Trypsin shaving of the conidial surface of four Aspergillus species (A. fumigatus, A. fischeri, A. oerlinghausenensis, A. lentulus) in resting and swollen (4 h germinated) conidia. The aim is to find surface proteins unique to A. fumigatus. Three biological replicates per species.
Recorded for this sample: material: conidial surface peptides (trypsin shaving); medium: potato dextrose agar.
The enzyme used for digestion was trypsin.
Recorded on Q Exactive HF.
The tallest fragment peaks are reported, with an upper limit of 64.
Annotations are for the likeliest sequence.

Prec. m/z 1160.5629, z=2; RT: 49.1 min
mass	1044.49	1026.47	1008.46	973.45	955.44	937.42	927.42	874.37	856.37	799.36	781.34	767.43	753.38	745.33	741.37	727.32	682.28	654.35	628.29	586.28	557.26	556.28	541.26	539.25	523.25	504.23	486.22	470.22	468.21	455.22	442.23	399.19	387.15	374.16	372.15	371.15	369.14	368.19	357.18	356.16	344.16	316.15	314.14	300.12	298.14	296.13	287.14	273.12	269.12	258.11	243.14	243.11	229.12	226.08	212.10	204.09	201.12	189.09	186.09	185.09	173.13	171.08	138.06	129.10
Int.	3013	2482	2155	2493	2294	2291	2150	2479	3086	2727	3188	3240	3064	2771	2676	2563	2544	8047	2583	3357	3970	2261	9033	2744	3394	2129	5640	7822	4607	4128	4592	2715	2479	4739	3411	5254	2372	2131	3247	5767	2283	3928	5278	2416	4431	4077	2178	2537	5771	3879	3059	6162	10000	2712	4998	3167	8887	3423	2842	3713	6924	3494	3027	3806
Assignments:
201.12  a2
229.12  b2
269.12  internal-GQT-H2O
273.12  internal-SGQ
287.14  internal-GQT
296.13  internal-PSE-H2O
298.14  b3-H2O
314.14  internal-PSE
316.15  b3
344.16  internal-NQT
357.18  internal-IEN
371.15  internal-PSEG
372.15  internal-ENQ
399.19  b4-H2O
470.22  internal-PSEGV
486.22  b5-H2O
504.23  b5
541.26  internal-PSEGVA
856.37  b9-H2O
874.37  b9
955.44  b10-H2O
973.45  b10
1026.47  b11-H2O
1044.49  b11
Call: VESTSPSEGVAIIENQTSGQTVS (probable)
PTMs: none; Precursor error: +1.5 ppm; Explained intensity: 43%; Bond coverage: 6 of 22; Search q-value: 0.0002; Protein match: Aspergillopepsin, putaitve (AFUA_7G01200, Q4WAG2); Location: 168-190; Observed mass: 2319.111 Da; Termini: one end was not made by the enzyme; Order not fixed by the main ion series: V1-E2, T4-S5, P6-G9, I12-S23